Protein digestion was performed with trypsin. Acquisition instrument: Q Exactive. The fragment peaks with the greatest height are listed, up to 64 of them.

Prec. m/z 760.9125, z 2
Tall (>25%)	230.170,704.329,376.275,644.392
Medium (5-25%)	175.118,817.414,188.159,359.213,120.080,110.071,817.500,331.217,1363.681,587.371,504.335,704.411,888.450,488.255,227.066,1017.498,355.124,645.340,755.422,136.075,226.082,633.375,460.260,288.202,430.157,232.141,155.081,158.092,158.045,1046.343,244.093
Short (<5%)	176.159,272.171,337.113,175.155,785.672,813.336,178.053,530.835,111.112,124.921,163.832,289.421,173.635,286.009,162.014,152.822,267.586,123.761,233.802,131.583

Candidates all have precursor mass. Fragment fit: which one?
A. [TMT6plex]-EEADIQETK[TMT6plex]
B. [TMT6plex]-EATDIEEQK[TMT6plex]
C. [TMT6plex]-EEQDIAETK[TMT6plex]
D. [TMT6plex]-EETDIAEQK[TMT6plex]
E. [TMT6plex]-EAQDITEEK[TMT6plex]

Answer: D, [TMT6plex]-EETDIAEQK[TMT6plex]. Matched b and y ions stand at 3 for A, 6 for B, 3 for C, 11 for D and 2 for E.

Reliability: 99%
Assigned peaks: tag ion (230.17) | a1 (331.22) | b1 (359.21) | y1 (376.28) | a2 (460.26) | b2 (488.26) | y2 (504.34) | y3 (633.38) | b4 (704.33) | y4 (704.41) | b5 (817.41) | y5 (817.50) | b6 (888.45) | b7 (1017.50)